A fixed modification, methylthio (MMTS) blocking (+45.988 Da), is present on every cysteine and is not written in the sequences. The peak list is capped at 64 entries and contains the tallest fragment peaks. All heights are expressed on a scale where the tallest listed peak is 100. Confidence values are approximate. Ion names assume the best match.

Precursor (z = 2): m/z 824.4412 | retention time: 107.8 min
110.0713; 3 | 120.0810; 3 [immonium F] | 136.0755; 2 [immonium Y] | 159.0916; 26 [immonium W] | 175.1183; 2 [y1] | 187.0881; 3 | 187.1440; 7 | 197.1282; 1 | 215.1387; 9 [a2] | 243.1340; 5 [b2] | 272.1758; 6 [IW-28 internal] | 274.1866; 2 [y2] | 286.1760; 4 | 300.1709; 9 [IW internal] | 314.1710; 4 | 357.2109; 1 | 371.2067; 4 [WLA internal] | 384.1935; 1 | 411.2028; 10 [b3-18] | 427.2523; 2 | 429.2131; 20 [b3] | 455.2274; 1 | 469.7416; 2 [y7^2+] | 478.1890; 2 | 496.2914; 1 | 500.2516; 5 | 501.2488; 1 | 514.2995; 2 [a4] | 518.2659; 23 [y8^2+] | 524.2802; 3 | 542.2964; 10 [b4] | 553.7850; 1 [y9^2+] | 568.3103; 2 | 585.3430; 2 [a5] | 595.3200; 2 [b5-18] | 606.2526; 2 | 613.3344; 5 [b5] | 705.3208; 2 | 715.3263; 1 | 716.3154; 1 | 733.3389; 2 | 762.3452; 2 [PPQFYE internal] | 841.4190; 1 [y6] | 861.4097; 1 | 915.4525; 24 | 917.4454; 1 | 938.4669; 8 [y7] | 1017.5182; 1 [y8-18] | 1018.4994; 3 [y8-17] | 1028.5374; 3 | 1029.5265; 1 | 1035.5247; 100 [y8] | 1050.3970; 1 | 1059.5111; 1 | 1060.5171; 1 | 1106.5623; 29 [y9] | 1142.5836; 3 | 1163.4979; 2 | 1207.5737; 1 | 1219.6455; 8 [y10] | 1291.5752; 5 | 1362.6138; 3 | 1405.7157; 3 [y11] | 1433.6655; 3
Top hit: EIWLAPPQFYEVR
Match confidence: 90%
Mods: none; Molecular formula: C80H114N18O20; Precursor mass error: +13.4 ppm; Intensity explained: 74%; Cleavages seen: 8 of 12; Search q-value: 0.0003; Species: Rattus norvegicus; Measured neutral mass: 1646.868 Da; Order not shown by the fragments: E1-I2, Q8-E11
Likely co-fragmented peptide: TIAACNLPIVQGPCR, charge 2, m/z 824.40; its peaks: 286.18 is b3; 357.21 is b4; 478.19 is y4; 705.32 is y6; 733.34 is b7; 915.45 is y8; 1028.54 is y9; 1142.58 is y10; 1291.58 is y11; 1362.61 is y12

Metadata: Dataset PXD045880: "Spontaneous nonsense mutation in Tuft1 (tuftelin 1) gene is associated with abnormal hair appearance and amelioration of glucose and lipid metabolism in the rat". The specimen is from Rattus norvegicus. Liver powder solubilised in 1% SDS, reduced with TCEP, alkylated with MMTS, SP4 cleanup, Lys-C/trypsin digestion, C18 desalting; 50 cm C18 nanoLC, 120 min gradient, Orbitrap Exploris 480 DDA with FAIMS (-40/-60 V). Experimental condition: strain: BXH6 recombinant inbred; material: liver; genotype: Tuft1 nonsense mutant. The digesting enzyme was trypsin. Acquired on Orbitrap Exploris 480 with HCD.